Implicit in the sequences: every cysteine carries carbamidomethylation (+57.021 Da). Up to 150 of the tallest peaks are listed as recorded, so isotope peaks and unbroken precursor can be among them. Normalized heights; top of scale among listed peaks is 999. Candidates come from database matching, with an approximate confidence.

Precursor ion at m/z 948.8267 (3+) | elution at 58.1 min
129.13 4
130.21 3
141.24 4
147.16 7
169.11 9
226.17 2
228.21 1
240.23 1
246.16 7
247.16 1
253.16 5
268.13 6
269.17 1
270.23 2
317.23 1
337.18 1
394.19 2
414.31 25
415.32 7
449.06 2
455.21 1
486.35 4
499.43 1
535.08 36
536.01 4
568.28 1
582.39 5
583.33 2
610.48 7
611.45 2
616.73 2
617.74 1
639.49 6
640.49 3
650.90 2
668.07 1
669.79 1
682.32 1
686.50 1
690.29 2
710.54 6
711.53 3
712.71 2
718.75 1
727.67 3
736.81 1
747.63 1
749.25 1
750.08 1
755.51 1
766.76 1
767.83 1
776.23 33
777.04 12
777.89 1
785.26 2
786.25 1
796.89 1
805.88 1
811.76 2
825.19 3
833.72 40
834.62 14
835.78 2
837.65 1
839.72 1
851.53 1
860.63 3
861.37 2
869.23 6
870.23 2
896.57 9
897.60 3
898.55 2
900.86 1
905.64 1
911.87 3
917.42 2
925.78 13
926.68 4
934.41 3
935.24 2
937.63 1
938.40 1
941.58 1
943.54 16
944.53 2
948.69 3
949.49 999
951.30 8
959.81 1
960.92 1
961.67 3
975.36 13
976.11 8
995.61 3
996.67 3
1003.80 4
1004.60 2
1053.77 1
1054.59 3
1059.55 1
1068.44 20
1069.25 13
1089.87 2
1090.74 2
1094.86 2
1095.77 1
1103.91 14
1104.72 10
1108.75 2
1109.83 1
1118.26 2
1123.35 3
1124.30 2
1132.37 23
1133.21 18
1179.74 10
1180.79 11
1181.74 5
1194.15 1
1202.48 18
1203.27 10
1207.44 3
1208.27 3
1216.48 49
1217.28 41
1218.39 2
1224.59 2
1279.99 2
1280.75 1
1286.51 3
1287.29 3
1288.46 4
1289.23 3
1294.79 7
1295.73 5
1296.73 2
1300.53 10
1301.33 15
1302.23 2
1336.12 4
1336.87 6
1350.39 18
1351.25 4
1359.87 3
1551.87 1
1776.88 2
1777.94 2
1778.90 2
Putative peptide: LRQGLATRGDYFGDDALVGEAGPAPAVK [0.99]
PTMs: none; Matched intensity: 18%; Backbone bonds with an ion: 16 of 27; Residues whose order the peaks leave open: L1-R2, Q3-G4, A6-D10, Y11-D14, V18-G19, A21-G22
Peak annotations: y1 (147.16), y2 (246.16), b2-17 (253.16), b2 (270.23), y3 (317.23), y4 (414.31), y4 isotope (415.32), b4 (455.21), b10^2 (535.08), b5 (568.28), y6 (582.39), y6 isotope (583.33), y8 (710.54), y8 isotope (711.53), b14^2 (776.23), b15^2 (833.72), b16^2 (869.23), b17^2 (925.78), y11 (995.61), b19^2 (1003.80), y12 (1108.75), y12 isotope (1109.83), b22^2 (1132.37), y13 (1179.74), b23^2 (1180.79), b24^2 (1216.48), y14 (1294.79), y14 isotope (1295.73), b26^2 (1300.53), y18 (1776.88), y18 isotope (1777.94)

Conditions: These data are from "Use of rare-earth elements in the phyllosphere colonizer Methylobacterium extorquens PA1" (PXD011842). The origin of the sample is Methylorubrum extorquens PA1. The study examines how rare-earth elements such as La3+ regulate methanol dehydrogenases and other proteins in the phyllosphere bacterium Methylobacterium extorquens PA1. Proteomes of bacteria recovered from Arabidopsis thaliana leaves (in planta) were compared with those of bacteria grown on plates, and La3+-regulated proteins were identified in defined media. The sample: strain: PA1; material: bacterial cells. The proteins had been digested by trypsin. Acquisition details: instrument Orbitrap Fusion, fragmentation HCD. Fragments were measured at unit resolution, so match them within 0.5 m/z.